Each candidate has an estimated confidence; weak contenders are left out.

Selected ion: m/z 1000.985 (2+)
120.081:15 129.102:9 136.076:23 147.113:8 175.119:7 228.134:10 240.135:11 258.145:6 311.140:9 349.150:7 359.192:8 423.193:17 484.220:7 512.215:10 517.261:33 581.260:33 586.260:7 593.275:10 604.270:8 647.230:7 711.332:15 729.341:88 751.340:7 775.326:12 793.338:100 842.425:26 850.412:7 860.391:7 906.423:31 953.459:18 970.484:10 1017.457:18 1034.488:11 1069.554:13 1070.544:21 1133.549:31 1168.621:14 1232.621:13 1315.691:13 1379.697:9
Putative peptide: GSIGGSYFVVQLPDGTM[Oxidation]EK
Probability: 99%
Other candidates: none found
Modifications: oxidation on M17
Molecular formula: C88H137N21O30S
Matched intensity: 85%
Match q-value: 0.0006
Observed mass: 1999.955 Da
Order not shown by the fragments: G1-I3, G4-Y7, P13-D14, G15-T16, M17-E18
Marked peaks:
ion	m/z
y1	147.11
y3	423.19
y5	581.26
y7	793.34
y8	906.42
y9	1034.49
y10	1133.55
y11	1232.62
y12	1379.70
b3	258.15
y1-H2O	129.10
y3-CH4SO	359.19
y5-CH4SO	517.26
y7-CH4SO	729.34
y7-H2O	775.33
y8-CH4SO	842.43
y9-CH4SO	970.48
y9-NH3	1017.46
y10-CH4SO	1069.55
y11-CH4SO	1168.62
y12-CH4SO	1315.69
b3-H2O	240.14
b7-H2O	604.27
b8-H2O	751.34
b9-H2O	850.41
internal-VQ	228.13
internal-YF	311.14
internal-PDGTM[Oxidation]E	647.23
Imm-F	120.08
Imm-Y	136.08

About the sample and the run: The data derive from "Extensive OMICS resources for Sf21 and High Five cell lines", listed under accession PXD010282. Organisms in this study: Spodoptera frugiperda and Trichoplusia ni. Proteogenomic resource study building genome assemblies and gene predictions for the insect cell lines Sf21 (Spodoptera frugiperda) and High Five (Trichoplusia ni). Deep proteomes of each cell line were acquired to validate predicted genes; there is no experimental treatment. Cleaved with trypsin. Where isotope peaks gave a fragment's charge, it was converted to its singly charged m/z.